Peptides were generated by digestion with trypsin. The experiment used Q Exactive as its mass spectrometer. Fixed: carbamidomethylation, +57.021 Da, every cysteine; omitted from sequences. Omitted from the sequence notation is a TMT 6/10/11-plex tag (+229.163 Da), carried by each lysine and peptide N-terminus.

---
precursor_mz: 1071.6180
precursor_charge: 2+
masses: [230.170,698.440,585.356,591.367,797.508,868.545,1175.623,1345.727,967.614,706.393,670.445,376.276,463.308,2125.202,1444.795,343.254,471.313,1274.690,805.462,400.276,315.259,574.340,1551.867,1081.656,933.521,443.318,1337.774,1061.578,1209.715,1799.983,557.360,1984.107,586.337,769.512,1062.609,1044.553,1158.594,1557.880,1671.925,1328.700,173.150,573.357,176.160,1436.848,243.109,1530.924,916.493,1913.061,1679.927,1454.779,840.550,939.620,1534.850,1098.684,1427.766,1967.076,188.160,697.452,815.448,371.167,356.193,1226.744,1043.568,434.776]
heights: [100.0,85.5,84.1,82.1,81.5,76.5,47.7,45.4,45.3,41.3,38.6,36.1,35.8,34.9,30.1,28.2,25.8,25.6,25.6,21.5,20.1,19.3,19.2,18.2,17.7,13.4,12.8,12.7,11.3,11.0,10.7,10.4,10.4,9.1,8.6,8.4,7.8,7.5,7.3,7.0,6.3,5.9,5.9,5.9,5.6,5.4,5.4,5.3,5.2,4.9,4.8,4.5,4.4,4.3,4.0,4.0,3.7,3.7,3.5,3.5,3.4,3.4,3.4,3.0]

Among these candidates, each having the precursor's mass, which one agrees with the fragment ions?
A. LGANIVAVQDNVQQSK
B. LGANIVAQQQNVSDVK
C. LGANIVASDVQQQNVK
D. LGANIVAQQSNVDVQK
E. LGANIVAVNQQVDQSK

E, i.e. LGANIVAVNQQVDQSK.

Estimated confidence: 99%
Peak assignments:
y1 376.276
y2 463.308
y3 591.367
y4 706.393
y5 805.462
y6 933.521
y7 1061.578
y8 1175.623
y9 1274.690
y10 1345.727
y11 1444.795
y12 1557.880
y13 1671.925
y15 1799.983
b1 343.254
b2 400.276
b3 471.313
b4 585.356
b5 698.440
b6 797.508
b7 868.545
b8 967.614
b9 1081.656
b10 1209.715
b11 1337.774
b12 1436.848
b13 1551.867
b14 1679.927
y3-H2O 573.357
y3-NH3 574.340
y6-NH3 916.493
y7-H2O 1043.568
y7-NH3 1044.553
y8-NH3 1158.594
y10-NH3 1328.700
y11-NH3 1427.766
b13-NH3 1534.850
a1 315.259
a3 443.318
a4 557.360
a5 670.445
a6 769.512
a7 840.550
a8 939.620
p-H2O^2 1062.609
int. NQ 243.109
int. QQV 356.193
int. NQQ 371.167
intact tag 230.170